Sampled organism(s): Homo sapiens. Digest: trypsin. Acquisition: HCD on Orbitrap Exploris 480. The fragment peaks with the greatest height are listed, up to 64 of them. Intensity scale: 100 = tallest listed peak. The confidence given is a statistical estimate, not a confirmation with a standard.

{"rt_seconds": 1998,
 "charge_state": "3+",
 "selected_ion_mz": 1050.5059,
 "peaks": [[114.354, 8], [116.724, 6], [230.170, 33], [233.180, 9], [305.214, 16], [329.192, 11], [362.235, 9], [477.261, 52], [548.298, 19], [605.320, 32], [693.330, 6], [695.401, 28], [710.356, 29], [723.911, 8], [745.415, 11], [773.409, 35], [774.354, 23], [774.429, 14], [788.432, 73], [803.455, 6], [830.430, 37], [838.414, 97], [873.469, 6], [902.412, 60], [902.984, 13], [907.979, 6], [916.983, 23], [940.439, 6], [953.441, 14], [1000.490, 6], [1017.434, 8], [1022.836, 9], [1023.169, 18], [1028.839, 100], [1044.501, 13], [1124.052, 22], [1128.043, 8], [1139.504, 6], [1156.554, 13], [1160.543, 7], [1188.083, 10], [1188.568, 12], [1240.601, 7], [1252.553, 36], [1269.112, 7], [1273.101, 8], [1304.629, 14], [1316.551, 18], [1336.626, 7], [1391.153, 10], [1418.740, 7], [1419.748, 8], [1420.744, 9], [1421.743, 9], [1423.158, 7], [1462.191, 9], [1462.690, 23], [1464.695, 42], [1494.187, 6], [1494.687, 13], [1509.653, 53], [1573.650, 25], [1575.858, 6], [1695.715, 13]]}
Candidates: unassigned
Measured neutral mass: 3148.496 Da